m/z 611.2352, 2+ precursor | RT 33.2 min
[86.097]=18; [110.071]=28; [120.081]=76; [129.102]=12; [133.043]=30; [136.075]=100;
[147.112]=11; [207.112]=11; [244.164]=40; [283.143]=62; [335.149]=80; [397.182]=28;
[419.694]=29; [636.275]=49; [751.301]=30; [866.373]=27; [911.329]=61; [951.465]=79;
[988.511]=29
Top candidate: FYC[Carbamidomethyl]DSVDC[Carbamidomethyl]R, probability 99%
Intensity explained: 61%; Backbone bonds with an ion: 4 of 8; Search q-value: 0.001; Order taken from the database: F1-Y2, S5-D7, C8-R9
Assigned peaks: [(335.149, "y2"), (636.275, "y5"), (751.301, "y6"), (911.329, "y7"), (283.143, "a2"), (120.081, "immonium F"), (133.043, "immonium C(cam)"), (136.075, "immonium Y")]

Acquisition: The sample is from Bos taurus. The study asks how infection with the parasite Theileria annulata changes the protein cargo of extracellular vesicles released by host cells. EV were isolated from a bovine lymphosarcoma cell line (BL20) and the same line infected in vitro with T. annulata (TBL20), with six biological replicates each, and compared by label-free proteomics. Conditions of this sample: strain: TBL20 (BL20 infected with Theileria annulata Hissar); material: extracellular vesicles from culture supernatant; treatment: Theileria annulata infection; time: 12 hours conditioning; medium: RPMI with 20% EV-depleted fetal calf serum; extract: ultracentrifugation EV pellet, tryptic digest. Peptides were produced with trypsin as the protease. Run on Q Exactive.